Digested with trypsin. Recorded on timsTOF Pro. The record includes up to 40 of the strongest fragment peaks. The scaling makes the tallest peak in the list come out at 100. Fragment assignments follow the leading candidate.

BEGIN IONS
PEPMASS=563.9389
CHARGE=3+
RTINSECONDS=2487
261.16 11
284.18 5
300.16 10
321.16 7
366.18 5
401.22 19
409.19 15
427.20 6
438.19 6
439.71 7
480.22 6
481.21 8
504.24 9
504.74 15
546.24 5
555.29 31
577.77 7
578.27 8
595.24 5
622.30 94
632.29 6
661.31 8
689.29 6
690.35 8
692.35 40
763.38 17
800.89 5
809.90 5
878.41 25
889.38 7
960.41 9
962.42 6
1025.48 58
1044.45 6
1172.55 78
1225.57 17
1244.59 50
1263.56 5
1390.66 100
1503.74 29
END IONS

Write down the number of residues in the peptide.
15 residues long.

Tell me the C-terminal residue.
Lysine, written K.

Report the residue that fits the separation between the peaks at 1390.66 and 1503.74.
A difference of 113.08 is observed; it matches leucine or isoleucine (L/I), residue mass 113.08.

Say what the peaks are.
mz,ion
284.18,y2 +HK
555.29,y5 +GVD
692.35,y6 +H
763.38,y7 +A
878.41,y8 +D
439.71,y8^2
1025.48,y9 +F
1172.55,y10 +F
622.30,y11^2 +A
1390.66,y12 +F
1503.74,y13 +L
300.16,b3 +ADL
504.24,y9-H2O^2
577.77,y10-H2O^2
1225.57,y11-H2O
261.16,internal LF
578.27,y10-H2O^2 13C

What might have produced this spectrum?
#1 ADLFAFFDAHGVDHK (secure)

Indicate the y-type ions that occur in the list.
y2, y5, y6, y7, y8, y9, y10, y11, y12 and y13.

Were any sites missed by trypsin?
No missed cleavages.

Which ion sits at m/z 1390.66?
At m/z 1390.66 the ion is y12, which denotes the last 12 residues (FAFFDAHGVDHK), charge 1+.

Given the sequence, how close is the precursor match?
Using the theoretical m/z of 563.9388, one obtains an error of +0.1 ppm.